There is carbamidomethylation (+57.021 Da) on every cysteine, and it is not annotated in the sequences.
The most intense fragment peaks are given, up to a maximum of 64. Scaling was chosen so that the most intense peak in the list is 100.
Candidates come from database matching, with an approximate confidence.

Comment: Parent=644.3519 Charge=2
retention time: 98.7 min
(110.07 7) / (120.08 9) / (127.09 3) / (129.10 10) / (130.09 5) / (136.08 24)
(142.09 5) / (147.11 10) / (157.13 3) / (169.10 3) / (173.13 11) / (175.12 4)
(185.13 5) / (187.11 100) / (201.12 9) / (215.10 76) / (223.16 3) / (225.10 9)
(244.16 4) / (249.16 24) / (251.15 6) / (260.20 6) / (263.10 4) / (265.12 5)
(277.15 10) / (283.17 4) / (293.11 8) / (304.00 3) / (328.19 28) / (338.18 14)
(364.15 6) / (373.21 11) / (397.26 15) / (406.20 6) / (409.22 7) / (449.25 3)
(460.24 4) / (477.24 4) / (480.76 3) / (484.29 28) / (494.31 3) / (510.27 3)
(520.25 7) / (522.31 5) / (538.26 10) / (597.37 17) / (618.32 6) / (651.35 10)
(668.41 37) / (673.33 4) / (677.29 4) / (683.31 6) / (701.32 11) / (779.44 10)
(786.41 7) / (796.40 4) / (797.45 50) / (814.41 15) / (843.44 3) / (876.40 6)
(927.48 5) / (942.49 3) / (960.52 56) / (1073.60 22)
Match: DVLYEAISHIK (prob. 0.99)
PTMs: none
Molecular formula: C59H94N14O18
Error: +1.7 ppm
Share of listed intensity explained: 79%
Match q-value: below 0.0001
Protein match: Methionine aminopeptidase (map, A0AAI8MLM0)
Order not shown by the fragments: D1-V2
Peak assignments: 147.11 y1, 260.20 y2, 397.26 y3, 484.29 y4, 597.37 y5, 668.41 y6, 797.45 y7, 960.52 y8, 480.76 y8^2, 1073.60 y9, 215.10 b2, 328.19 b3, 129.10 y1-H2O, 130.09 y1-NH3, 779.44 y7-H2O, 187.11 a2, 157.13 internal-AI-CO, 173.13 internal-IS-CO, 185.13 internal-AI, 201.12 internal-IS, 223.16 internal-HI-CO, 225.10 internal-SH, 249.16 internal-LY-CO, 251.15 internal-HI, 265.12 internal-YE-CO, 277.15 internal-LY, 293.11 internal-YE, 338.18 internal-ISH, 364.15 internal-YEA, 406.20 internal-LYE, 409.22 internal-AISH, 477.24 internal-LYEA, 110.07 Imm-H, 136.08 Imm-Y

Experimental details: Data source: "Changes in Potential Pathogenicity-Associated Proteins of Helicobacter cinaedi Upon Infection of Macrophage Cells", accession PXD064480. The material is from Helicobacter cinaedi CCUG 18818 = ATCC BAA-847. Sample conditions: strain: ATCC BAA-847. The enzyme used for digestion was trypsin. The instrument was Q Exactive HF.